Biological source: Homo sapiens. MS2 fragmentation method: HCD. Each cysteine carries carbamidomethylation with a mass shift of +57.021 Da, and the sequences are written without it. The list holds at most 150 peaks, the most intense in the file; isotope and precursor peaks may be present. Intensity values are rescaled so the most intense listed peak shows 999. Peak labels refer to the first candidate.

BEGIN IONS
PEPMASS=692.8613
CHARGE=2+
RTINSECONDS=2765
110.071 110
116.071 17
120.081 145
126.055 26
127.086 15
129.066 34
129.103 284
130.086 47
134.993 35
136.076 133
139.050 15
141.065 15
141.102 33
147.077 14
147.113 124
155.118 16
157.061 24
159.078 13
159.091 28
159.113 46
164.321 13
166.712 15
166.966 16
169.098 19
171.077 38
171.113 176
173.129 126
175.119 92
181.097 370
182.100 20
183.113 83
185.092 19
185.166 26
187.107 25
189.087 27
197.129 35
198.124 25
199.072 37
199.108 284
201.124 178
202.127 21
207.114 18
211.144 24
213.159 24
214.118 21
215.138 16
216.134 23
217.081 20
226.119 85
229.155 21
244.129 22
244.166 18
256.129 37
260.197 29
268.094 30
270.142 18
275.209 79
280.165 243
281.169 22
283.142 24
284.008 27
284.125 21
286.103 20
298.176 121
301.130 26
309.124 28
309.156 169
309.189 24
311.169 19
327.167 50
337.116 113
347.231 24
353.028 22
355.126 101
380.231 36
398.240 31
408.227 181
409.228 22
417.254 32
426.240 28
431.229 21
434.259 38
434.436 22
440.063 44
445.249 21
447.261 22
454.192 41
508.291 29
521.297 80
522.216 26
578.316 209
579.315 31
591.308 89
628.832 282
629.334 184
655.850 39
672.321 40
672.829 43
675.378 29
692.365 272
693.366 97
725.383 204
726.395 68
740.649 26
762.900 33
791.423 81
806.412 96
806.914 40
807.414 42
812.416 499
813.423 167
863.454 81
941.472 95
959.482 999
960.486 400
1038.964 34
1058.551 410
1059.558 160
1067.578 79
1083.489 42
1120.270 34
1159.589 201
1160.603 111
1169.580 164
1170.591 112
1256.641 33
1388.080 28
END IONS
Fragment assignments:
mz,ion
147.113,y1 +K
260.197,y2 +L
347.231,y3 +S
434.259,y4 +S
521.297,y5 +S
578.316,y6 +G
725.383,y7 +F
812.416,y8 +S
959.482,y9 +F
1058.551,y10 +V
1159.589,y11 +T
1256.641,y12 +P
628.832,y12^2
129.066,b2 +GA
226.119,b3 +P
327.167,b4 +T
426.240,b5 +V
129.103,y1-18
130.086,y1-17
941.472,y9-18
309.156,b4-18
408.227,b5-18
198.124,a3
398.240,a5
141.102,internal AP-28
169.098,internal AP
171.113,internal PT-28
173.129,internal TV-28
181.097,internal PT-18
183.113,internal TV-18
199.108,internal PT
201.124,internal TV
280.165,internal PTV-18
298.176,internal PTV
120.081,immonium F
182.100,internal PT-18+i
202.127,internal TV+i
281.169,internal PTV-18+i
409.228,b5-18+i
579.315,y6+i
629.334,y12^2+i
813.423,y8+i
960.486,y9+i
1059.558,y10+i
1160.603,y11+i
Candidate sequences:
1. GAPTVFSFGSSSLK | secure
Chemical formula: C63H97N15O20; Calculated mass: 1383.7034 Da; Bond coverage: 12 of 13; Precursor neutral mass: 1383.708 Da